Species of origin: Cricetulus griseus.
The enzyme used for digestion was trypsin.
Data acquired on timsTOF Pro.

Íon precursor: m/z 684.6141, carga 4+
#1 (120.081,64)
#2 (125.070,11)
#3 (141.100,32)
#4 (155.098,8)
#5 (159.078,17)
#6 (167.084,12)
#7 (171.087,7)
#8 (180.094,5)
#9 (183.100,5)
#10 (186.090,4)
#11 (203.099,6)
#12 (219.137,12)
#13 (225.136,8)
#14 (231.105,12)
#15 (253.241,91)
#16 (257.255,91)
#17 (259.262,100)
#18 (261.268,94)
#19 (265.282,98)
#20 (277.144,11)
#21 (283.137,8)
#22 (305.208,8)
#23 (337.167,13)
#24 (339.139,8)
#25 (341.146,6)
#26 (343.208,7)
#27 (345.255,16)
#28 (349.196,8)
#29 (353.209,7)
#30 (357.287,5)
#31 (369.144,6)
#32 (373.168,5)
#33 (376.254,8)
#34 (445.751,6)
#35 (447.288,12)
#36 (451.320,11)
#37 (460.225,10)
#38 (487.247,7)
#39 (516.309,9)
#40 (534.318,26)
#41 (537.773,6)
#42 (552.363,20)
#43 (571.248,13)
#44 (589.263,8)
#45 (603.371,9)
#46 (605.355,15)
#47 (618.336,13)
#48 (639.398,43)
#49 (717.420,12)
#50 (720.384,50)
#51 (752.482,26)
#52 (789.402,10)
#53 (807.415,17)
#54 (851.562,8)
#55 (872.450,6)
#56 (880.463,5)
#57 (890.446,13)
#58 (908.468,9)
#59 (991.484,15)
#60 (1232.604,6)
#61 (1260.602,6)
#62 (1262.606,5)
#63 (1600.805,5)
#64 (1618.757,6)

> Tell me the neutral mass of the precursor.
Multiplying (m/z − 1.00728) by 4 gives a neutral mass of 2734.427 Da.

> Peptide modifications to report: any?
Yes (a TMTpro tag on the N-terminus and a TMTpro tag on K22).

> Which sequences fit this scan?
* [+304.2071]-AASADSTTEGTPADGFTVLSTK[+304.2071] (0.99)

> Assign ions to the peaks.
mz,ion
120.081,imm(F)
341.146,int. PADG
376.254,b(1)
447.288,b(2)
451.320,y(1)
516.309,b(3)-18
534.318,b(3)
552.363,y(2)
589.263,int. PADGFT
605.355,b(4)
639.398,y(3)
720.384,b(5)
752.482,y(4)
789.402,b(6)-18
807.415,b(6)
851.562,y(5)
880.463,a(7)
890.446,b(7)-18
908.468,b(7)
1618.757,b(15)-18

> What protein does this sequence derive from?
Core histone macro-H2A (LOC100771856, A0A9J7JIW9), residues 168 to 189 (shared; other genes: 1).